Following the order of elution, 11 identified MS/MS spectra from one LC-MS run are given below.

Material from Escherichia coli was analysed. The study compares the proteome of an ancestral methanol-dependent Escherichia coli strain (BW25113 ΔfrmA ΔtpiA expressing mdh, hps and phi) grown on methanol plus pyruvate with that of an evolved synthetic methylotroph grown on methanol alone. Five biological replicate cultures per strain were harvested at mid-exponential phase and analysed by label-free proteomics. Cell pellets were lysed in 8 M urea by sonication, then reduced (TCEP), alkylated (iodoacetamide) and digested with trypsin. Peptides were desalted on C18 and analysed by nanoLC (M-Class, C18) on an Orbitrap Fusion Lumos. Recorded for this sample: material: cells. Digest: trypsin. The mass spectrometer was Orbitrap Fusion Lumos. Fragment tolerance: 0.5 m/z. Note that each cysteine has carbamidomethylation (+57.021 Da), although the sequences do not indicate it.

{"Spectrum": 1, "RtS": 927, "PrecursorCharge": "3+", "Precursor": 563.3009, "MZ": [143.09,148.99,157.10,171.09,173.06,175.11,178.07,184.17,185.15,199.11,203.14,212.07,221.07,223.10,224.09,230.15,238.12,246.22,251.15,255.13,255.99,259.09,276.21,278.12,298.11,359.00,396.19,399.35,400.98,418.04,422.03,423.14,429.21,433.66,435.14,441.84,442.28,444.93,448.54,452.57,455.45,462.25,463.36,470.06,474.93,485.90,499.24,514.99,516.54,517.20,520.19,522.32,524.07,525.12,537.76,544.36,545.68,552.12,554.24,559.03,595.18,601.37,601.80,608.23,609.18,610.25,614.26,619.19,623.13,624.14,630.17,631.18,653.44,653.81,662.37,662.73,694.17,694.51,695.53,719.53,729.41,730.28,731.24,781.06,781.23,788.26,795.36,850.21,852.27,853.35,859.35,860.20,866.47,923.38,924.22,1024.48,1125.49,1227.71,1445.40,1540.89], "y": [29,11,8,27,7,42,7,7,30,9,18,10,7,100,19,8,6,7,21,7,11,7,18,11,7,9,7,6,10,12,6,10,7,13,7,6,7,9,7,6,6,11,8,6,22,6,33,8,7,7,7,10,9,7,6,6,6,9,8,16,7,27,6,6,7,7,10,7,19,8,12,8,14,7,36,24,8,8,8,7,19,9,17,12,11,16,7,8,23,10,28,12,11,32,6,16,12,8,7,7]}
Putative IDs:
1. SYNPTTTGHKGQIKR (confidence 99%)
Modified residues: none | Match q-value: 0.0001 | Organism: Escherichia coli | Stretches of unproven order: S1-Y2, G11-K14
Peak annotations: 157.10 [y1-H2O], 175.11 [y1], 223.10 [a2], 251.15 [b2], 433.66 [y7++], 462.25 [b4 or y8++], 601.37 [y5], 614.26 [y11++], 653.44 [y12-H2O++], 662.37 [y12++], 719.53 [y13++], 729.41 [y6], 730.28 [y6 isotope], 866.47 [y7], 923.38 [y8], 924.22 [y8 isotope], 1024.48 [y9], 1125.49 [y10]

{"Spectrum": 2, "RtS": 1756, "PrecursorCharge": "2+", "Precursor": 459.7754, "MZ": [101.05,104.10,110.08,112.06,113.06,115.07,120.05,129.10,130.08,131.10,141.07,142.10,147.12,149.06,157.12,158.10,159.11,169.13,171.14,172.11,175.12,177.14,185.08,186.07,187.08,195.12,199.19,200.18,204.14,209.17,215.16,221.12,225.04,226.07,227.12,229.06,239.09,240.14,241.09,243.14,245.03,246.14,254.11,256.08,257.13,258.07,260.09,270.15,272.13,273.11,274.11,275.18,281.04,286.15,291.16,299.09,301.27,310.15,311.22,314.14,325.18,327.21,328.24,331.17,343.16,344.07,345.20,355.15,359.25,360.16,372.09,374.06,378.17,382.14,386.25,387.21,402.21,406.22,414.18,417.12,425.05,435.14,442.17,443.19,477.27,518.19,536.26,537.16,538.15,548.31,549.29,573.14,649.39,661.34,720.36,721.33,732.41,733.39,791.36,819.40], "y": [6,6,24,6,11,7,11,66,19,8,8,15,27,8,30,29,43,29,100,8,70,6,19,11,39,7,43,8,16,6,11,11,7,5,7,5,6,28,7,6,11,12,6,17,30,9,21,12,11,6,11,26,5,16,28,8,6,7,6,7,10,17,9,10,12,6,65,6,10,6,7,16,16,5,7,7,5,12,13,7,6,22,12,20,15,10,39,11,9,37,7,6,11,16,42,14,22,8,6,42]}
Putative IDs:
1. VSAIAAMKK (confidence 99%)
Modified residues: none | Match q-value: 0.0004 | Organism: Escherichia coli | Stretches of unproven order: none
Peak annotations: 104.10 [M immonium], 129.10 [y1-H2O], 147.12 [y1], 159.11 [a2], 169.13 [b2-H2O], 187.08 [b2], 239.09 [y4++], 240.14 [b3-H2O], 257.13 [y2-H2O], 275.18 [y2], 331.17 [y6++], 406.22 [y3], 442.17 [b5], 477.27 [y4], 548.31 [y5], 549.29 [y5 isotope], 661.34 [y6], 732.41 [y7], 733.39 [y7 isotope], 819.40 [y8]

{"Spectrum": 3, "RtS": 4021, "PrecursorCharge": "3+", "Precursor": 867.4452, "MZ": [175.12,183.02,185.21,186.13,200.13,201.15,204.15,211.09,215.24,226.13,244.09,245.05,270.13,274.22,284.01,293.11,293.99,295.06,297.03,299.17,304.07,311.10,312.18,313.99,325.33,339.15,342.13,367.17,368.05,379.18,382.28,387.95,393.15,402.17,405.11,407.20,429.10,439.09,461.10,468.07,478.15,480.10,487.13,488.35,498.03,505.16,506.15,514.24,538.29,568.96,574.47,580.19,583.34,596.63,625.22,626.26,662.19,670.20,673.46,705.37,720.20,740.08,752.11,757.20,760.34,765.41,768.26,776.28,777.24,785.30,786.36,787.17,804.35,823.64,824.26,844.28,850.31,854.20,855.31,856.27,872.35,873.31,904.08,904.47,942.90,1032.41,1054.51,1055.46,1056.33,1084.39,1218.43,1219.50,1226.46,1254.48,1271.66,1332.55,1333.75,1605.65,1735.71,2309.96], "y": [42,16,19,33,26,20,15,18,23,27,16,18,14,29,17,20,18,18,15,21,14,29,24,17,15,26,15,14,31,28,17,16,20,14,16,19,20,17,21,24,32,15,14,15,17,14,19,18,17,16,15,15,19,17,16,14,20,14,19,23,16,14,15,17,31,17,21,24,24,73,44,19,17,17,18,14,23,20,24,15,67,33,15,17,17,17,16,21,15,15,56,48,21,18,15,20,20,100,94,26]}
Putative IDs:
1. RIQGQSDSPLTAKGEQQAMQVATR (confidence 99%)
Modified residues: none | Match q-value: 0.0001 | Organism: Escherichia coli | Stretches of unproven order: R1-I2, Q3-Q5, P9-L10, T11-A12, Q20-V21, A22-T23
Peak annotations: 175.12 [y1], 270.13 [b2], 393.15 [b7++], 429.10 [y4-NH3], 574.47 [y5], 583.34 [b5], 670.20 [b6], 705.37 [y6], 720.20 [b14++], 752.11 [b21+++], 760.34 [y14++], 768.26 [b7-NH3], 776.28 [y7], 785.30 [b7], 786.36 [b7 isotope], 855.31 [b8-NH3], 856.27 [b8-NH3 isotope], 872.35 [b8], 873.31 [b8 isotope], 904.47 [y8], 1032.41 [y9], 1054.51 [a10], 1218.43 [y11], 1219.50 [y11 isotope], 1254.48 [b12]

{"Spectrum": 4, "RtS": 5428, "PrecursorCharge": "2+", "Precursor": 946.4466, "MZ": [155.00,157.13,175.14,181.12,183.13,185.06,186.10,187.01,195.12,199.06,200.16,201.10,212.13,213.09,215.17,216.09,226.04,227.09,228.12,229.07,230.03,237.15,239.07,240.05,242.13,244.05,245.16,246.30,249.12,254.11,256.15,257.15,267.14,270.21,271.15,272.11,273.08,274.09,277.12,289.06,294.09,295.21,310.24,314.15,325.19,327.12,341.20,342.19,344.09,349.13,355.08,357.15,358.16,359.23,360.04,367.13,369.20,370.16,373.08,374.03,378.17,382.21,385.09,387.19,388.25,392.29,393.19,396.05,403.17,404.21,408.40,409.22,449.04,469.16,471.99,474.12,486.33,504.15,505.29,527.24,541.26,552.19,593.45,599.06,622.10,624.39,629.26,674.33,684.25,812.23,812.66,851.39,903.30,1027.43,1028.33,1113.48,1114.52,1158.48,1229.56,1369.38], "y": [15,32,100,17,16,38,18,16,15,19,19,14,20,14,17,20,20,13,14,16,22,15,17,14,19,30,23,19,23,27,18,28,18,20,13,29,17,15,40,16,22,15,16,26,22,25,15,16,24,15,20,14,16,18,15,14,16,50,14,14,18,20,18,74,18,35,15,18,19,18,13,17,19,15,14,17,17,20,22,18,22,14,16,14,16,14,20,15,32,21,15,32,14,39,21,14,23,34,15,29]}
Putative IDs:
1. ALFEDSAMSQQPTVPDR (confidence 99%)
Modified residues: none | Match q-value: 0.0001 | Organism: Escherichia coli | Stretches of unproven order: A1-L2, F3-S6, S9-Q10, P12-T13, P15-D16
Peak annotations: 157.13 [a2], 175.14 [y1], 185.06 [b2], 272.11 [y2-H2O], 314.15 [b3-H2O], 370.16 [y3-NH3], 387.19 [y3], 388.25 [y3 isotope], 469.16 [y4-NH3], 486.33 [y4], 684.25 [y6], 812.23 [y7], 1027.43 [y9], 1028.33 [y9 isotope], 1158.48 [y10], 1229.56 [y11]

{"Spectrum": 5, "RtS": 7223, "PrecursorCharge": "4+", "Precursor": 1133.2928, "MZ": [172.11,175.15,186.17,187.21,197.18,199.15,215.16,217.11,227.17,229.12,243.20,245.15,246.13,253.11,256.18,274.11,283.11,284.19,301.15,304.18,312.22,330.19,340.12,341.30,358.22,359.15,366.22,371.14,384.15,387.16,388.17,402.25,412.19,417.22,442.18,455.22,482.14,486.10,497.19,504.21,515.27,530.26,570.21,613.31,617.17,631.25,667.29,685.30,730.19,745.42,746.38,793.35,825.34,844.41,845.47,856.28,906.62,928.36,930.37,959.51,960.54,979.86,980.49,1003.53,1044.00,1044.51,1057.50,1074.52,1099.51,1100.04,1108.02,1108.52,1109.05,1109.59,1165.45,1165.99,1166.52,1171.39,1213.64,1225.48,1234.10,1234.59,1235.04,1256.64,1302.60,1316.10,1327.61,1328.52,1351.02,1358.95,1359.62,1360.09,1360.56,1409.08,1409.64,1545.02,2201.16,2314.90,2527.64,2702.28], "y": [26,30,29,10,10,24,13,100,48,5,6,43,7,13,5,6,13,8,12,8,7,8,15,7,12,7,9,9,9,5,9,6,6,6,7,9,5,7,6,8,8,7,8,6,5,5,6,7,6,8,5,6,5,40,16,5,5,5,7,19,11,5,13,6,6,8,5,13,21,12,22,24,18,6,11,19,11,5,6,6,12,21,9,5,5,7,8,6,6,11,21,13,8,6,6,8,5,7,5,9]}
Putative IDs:
1. MILTDGKPEIDDDTGLVSYHDQQGNAMQINRDDVSQIIER (confidence 99%)
Modified residues: none | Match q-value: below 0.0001 | Organism: Escherichia coli | Stretches of unproven order: M1-I2, T4-G6, K7-V17, G24-M27, Q28-R31, S35-Q36
Peak annotations: 175.15 [y1], 217.11 [a2], 227.17 [b2-H2O], 245.15 [b2], 304.18 [y2], 330.19 [a3], 340.12 [b3-H2O], 358.22 [b3], 417.22 [y3], 530.26 [y4], 613.31 [b6-H2O], 631.25 [b6], 745.42 [y6], 793.35 [y13++], 844.41 [y7], 845.47 [y7 isotope], 906.62 [y23+++], 959.51 [y8], 960.54 [y8 isotope], 980.49 [y17++], 1044.00 [y18++], 1057.50 [y9-NH3], 1074.52 [y9], 1108.52 [y19++], 1165.99 [y20++], 1234.59 [y21++], 1316.10 [y22++], 1327.61 [y11-NH3], 1359.62 [y23++], 2201.16 [b20]

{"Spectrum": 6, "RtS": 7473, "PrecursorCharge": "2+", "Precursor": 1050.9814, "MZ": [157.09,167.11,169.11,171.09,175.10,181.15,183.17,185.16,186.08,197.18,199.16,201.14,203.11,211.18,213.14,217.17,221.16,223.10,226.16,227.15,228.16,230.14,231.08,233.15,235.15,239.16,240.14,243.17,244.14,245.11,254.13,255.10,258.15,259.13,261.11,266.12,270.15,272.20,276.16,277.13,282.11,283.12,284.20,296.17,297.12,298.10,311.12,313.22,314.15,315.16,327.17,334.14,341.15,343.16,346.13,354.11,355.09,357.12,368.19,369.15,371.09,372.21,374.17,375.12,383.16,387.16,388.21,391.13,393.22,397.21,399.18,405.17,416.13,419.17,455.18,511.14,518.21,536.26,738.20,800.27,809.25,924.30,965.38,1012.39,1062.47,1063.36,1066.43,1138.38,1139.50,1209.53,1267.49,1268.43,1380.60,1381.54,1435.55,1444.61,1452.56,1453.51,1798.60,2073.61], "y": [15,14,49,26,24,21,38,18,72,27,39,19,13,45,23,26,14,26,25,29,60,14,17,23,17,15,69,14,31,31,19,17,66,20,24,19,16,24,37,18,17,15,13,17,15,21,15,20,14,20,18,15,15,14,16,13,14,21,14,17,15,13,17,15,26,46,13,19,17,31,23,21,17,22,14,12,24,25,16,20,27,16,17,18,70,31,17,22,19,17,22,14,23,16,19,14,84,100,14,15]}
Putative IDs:
1. GQETLDRFDFQDLMEEK (confidence 99%)
Modified residues: none | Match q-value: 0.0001 | Organism: Escherichia coli | Stretches of unproven order: G1-Q2, L5-R7, F8-D9, Q11-D12, E16-K17
Peak annotations: 169.11 [b2-NH3], 186.08 [b2], 258.15 [y2-H2O], 276.16 [y2], 298.10 [b3-NH3], 315.16 [b3], 387.16 [y3-H2O], 399.18 [b4-NH3], 405.17 [y3], 416.13 [b4], 511.14 [b5-H2O or y8-H2O++], 518.21 [y4-H2O], 536.26 [y4], 800.27 [b7], 1062.47 [b9], 1063.36 [b9 isotope], 1209.53 [b10], 1435.55 [b12-NH3], 1452.56 [b12]

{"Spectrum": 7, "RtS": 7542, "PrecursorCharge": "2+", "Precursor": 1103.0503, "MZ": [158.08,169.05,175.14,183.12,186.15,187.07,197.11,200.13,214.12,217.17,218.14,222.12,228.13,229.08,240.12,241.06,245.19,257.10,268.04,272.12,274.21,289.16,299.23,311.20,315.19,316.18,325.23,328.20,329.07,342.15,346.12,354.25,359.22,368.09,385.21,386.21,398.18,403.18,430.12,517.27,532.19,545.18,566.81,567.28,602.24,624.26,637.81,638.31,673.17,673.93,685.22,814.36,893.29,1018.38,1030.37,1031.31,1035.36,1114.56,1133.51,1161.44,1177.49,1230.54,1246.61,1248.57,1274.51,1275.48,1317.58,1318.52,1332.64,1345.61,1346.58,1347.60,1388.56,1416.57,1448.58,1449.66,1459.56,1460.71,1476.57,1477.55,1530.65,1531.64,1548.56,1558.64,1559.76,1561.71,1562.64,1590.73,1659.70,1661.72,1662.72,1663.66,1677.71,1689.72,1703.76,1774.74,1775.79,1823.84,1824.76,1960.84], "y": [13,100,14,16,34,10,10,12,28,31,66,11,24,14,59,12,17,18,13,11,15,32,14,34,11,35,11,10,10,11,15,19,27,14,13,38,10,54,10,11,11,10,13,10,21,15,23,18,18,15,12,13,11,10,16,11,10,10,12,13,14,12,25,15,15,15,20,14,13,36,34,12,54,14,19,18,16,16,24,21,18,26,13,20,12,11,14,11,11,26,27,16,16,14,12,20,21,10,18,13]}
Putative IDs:
1. AAAPAFSEESIRDAAAMINAAK (confidence 99%)
Modified residues: none | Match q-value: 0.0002 | Organism: Escherichia coli | Stretches of unproven order: F6-E8, E9-R12, A21-K22
Peak annotations: 186.15 [a3], 200.13 [y2-H2O], 214.12 [b3], 218.14 [y2], 272.12 [y3-NH3], 289.16 [y3], 311.20 [b4], 354.25 [a5], 385.21 [y4-H2O], 386.21 [y4-NH3], 403.18 [y4], 1114.56 [y11-NH3], 1230.54 [b12], 1345.61 [b13], 1346.58 [b13 isotope], 1416.57 [b14], 1460.71 [y14], 1558.64 [b16], 1559.76 [b16 isotope], 1689.72 [b17], 1823.84 [y17]

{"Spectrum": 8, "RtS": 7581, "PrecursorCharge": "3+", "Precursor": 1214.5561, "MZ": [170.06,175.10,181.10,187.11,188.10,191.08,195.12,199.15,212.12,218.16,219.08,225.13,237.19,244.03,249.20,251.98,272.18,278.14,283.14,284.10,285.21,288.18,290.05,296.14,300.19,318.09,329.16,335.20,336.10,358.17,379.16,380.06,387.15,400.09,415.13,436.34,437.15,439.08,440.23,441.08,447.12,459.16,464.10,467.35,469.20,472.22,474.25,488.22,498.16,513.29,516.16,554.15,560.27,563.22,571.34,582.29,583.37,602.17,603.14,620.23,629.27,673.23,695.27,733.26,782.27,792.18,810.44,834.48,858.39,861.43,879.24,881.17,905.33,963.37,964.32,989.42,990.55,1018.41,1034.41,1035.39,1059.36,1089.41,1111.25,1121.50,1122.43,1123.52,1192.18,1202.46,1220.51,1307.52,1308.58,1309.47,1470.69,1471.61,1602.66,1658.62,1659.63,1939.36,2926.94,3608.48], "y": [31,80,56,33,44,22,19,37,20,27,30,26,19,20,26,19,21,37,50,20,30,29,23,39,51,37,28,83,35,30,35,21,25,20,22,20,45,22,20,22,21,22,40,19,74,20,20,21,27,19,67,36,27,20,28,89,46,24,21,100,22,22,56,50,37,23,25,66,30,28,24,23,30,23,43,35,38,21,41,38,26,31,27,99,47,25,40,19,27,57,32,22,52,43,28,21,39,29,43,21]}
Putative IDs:
1. AFCEPGKDAILYCPPTYGMYSVSAETIGVECR (confidence 99%)
Modified residues: only the fixed ones | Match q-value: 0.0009 | Organism: Escherichia coli | Stretches of unproven order: A1-F2, E4-D8, A9-I10, L11-C13, P14-Y17, G18-M19, S21-V22
Peak annotations: 175.10 [y1], 191.08 [a2], 219.08 [b2], 318.09 [y2-NH3], 335.20 [y2], 379.16 [b3], 447.12 [y3-NH3], 464.10 [y3], 563.22 [y4], 602.17 [y5-H2O or b11++], 620.23 [y5], 733.26 [y6], 834.48 [y7], 905.33 [b8], 963.37 [y8], 1034.41 [y9], 1059.36 [y19++], 1089.41 [b10], 1121.50 [y10], 1122.43 [y10 isotope], 1220.51 [y11 or y21++], 1307.52 [y12], 1308.58 [y12 isotope], 1470.69 [y13], 1471.61 [y13 isotope], 1658.62 [y15]

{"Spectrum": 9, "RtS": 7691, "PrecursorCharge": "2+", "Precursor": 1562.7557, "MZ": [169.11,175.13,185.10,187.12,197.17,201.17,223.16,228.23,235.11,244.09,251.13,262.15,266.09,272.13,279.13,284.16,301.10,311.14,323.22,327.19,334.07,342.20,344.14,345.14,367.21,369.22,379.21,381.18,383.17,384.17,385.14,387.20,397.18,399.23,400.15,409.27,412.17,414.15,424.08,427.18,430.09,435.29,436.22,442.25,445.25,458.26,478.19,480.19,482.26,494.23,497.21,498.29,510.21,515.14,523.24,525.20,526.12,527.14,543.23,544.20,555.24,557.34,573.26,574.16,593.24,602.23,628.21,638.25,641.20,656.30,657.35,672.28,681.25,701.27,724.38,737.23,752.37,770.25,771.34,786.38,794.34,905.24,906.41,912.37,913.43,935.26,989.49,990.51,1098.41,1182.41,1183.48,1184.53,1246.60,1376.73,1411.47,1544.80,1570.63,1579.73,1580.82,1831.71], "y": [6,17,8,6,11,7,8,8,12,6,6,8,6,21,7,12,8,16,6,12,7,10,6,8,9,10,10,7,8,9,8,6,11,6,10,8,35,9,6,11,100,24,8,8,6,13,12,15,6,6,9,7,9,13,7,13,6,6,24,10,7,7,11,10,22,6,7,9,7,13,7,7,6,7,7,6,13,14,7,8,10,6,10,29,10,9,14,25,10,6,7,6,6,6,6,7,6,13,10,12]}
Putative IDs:
1. EYHLLNPVIVDCTSSQAVADQYADFLR (confidence 90%)
Modified residues: only the fixed ones | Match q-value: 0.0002 | Organism: Escherichia coli | Stretches of unproven order: E1-H3, P7-D11, C12-T13, S14-V18, A19-D20, Q21-D24, F25-L26
Peak annotations: 175.13 [y1], 412.17 [b3-H2O], 430.09 [b3], 435.29 [y3], 436.22 [y3 isotope], 515.14 [a4], 525.20 [b4-H2O], 543.23 [b4], 544.20 [b4 isotope], 628.21 [a5], 638.25 [b5-H2O], 656.30 [b5], 657.35 [b5 isotope], 752.37 [b6-H2O], 770.25 [b6], 771.34 [b6 isotope], 912.37 [y7], 913.43 [y7 isotope], 1098.41 [y9], 1570.63 [y14], 1831.71 [y16]

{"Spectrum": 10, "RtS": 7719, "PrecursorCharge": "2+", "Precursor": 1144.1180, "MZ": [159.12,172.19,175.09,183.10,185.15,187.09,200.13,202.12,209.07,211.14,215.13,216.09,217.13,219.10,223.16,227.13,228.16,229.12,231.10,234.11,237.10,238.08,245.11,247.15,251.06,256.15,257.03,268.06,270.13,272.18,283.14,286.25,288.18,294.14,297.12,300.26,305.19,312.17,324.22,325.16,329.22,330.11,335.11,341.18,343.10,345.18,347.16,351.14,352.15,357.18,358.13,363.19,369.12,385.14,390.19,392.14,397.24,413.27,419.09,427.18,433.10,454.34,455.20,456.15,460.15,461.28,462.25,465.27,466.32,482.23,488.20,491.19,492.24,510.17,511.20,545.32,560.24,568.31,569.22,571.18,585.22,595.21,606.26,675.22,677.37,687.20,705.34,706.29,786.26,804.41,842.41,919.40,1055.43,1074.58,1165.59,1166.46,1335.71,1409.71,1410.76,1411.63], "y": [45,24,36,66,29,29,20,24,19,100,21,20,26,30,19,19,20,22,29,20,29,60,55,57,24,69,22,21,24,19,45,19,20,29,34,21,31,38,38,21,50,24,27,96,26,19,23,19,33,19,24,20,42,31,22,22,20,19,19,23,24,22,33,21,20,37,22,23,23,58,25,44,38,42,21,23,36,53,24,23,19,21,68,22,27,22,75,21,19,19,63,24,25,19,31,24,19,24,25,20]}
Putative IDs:
1. KAFYPGTLPFPLLHVDTGWK (confidence 99%)
Modified residues: none | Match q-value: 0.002 | Organism: Escherichia coli | Stretches of unproven order: K1-A2, P5-L8, P9-F10, P11-L13, G18-K20
Peak annotations: 159.12 [W immonium], 172.19 [a2], 183.10 [b2-NH3], 200.13 [b2], 329.22 [b3-H2O], 347.16 [b3], 390.19 [y3], 482.23 [a4], 491.19 [y4], 510.17 [b4], 606.26 [y5], 705.34 [y6], 706.29 [y6 isotope], 842.41 [y7], 1165.59 [y10], 1166.46 [y10 isotope], 1409.71 [y12], 1410.76 [y12 isotope]

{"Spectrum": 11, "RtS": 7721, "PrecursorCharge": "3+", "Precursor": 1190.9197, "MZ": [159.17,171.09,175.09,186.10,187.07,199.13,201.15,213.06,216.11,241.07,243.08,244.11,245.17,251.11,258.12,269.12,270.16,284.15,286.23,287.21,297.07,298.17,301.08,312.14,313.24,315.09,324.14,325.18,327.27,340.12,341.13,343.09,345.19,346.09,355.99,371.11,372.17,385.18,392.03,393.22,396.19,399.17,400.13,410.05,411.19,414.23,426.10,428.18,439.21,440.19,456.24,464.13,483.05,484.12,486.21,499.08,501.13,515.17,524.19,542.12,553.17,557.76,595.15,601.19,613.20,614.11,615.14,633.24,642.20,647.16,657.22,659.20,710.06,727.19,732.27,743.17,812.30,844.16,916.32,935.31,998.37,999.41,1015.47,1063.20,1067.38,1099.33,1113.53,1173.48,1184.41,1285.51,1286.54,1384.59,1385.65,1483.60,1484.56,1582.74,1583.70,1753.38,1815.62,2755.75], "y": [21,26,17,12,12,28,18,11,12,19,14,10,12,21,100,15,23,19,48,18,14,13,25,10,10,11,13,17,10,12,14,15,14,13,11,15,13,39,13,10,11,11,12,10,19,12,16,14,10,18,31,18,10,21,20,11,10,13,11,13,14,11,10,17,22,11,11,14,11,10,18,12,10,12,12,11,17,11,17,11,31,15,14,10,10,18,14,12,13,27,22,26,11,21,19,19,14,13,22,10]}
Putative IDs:
1. WVVVTSASGNEENQEMQVVVVTADSVNVISHSR (confidence 99%)
Modified residues: none | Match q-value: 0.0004 | Organism: Escherichia coli | Stretches of unproven order: W1-V2, T5-A7, S8-N13, Q14-V18, N27-I29, H31-S32
Peak annotations: 175.09 [y1], 258.12 [a2], 286.23 [b2], 385.18 [b3], 399.17 [y3], 456.24 [y8++], 484.12 [b4], 486.21 [y4], 743.17 [b7], 812.30 [y7], 998.37 [y9], 999.41 [y9 isotope], 1099.33 [y20++], 1113.53 [y10], 1184.41 [y11], 1285.51 [y12], 1286.54 [y12 isotope], 1384.59 [y13], 1385.65 [y13 isotope], 1483.60 [y14 or b14-H2O], 1582.74 [y15], 1583.70 [y15 isotope]